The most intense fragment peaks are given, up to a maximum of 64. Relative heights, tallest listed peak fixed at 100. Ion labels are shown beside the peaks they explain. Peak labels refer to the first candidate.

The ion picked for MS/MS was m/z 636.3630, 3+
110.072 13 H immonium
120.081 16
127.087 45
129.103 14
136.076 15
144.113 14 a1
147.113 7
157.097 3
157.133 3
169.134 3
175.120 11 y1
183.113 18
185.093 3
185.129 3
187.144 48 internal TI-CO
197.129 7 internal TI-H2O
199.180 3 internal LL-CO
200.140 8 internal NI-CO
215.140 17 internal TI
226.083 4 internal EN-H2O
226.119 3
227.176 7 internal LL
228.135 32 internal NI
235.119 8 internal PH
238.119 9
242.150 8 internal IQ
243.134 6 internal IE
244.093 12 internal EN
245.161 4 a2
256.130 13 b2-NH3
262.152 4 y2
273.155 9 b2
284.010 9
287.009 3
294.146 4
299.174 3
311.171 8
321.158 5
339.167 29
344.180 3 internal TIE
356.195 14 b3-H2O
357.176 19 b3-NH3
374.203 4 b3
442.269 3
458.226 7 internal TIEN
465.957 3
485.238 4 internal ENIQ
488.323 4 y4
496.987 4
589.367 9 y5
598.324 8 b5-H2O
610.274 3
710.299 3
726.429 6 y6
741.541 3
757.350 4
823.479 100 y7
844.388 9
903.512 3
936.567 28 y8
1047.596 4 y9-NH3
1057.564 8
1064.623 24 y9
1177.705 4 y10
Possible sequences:
* [+43.0058]-KTTIENIQLPHTLLSR (almost certain)
Modified residues: carbamylation on the N-terminus | Chemical formula: C83H143N25O26 | Monoisotopic mass: 1906.0636 Da | Precursor mass error: +1.9 ppm | Explained intensity: 66% | Backbone bonds with an ion: 11 of 15 | From protein: DNA replication licensing factor MCM4 (MCM4, P33991) | Location: 628-643 | Precursor neutral mass: 1906.067 Da | Order not shown by the fragments: K1-T2, I4-N6

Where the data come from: The biological material was derived from Homo sapiens. Experimental condition: strain: HEK293T; material: cells; method: Q Exactive, data-dependent MS/MS. Cleavage enzyme: trypsin. Fragmentation method: HCD.